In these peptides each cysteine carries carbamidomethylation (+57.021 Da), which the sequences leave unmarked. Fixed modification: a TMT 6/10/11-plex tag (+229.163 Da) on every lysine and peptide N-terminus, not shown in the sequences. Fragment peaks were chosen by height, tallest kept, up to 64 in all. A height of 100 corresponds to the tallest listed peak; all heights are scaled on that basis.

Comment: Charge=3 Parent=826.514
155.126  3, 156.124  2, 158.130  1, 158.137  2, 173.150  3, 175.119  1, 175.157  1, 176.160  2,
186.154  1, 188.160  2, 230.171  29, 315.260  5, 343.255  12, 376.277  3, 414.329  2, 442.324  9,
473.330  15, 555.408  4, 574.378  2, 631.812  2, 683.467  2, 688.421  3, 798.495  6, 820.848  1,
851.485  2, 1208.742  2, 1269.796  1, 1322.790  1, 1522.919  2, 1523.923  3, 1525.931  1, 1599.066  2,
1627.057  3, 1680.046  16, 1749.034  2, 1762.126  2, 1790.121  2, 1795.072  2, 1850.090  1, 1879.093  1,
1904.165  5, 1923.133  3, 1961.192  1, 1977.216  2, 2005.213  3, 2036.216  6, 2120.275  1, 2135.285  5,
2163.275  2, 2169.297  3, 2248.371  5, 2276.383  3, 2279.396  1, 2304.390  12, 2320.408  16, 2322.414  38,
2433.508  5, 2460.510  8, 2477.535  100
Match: LVIQDKNKYNTPK
Estimated probability: 0.99
Could also be: none close
Molecular formula: C102[13C]16H197N23[15N]4O29; Theoretical neutral mass: 2476.5189 Da; Backbone bonds with an ion: 12 of 12; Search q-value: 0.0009; Protein match: Large ribosomal subunit protein uL18 (RPL5, P46777); Residues: 36-48; Order not shown by the fragments: none
Peak labels:
precursor	2477.54
cleaved tag	230.17
y8	1680.05
y2	473.33
b1	343.26
b2	442.32
b5	798.50
y11	2036.22
y12	2135.29
a1	315.26
b10	1904.17
b3	555.41
y10	1923.13
y1	376.28
b11	2005.21
y4	688.42
b8	1627.06
y5	851.49
y3	574.38
a11	1977.22
b9	1790.12
y6	1208.74
y9	1795.07
a9	1762.13
a8	1599.07
b4	683.47
a2	414.33
b7	1269.80
precursor-NH3+++	820.85
y7	1322.79

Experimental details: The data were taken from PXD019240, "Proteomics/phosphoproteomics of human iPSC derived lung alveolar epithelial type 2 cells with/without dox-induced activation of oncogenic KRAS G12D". The analysed material came from Homo sapiens. Human iPSC-derived alveolar epithelial type 2 cells (iAEC2s) engineered with a doxycycline-inducible oncogenic KRAS G12D cassette were used to model the earliest events of lung adenocarcinoma initiation. Dox-exposed and vehicle-exposed cells were compared by TMT-labelled deep proteomics and phosphoproteomics; all eight samples were pooled in one TMT set, so every run holds both conditions. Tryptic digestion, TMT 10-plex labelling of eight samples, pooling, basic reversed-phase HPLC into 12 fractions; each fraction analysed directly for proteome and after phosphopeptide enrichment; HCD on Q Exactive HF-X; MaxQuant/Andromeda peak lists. Recorded for this sample: strain: iPSC line with NKX2-1 GFP and SFTPC tdTomato reporters; material: iPSC-derived alveolar epithelial type 2 cells; genotype: doxycycline-inducible KRAS G12D in AAVS1; extract: whole proteome; tmt mix: doxycycline vs vehicle. enzyme=trypsin. Note that the instrument was Q Exactive HF-X. The peak lists were processed by MaxQuant, which moves fragments of known charge to their 1+ m/z.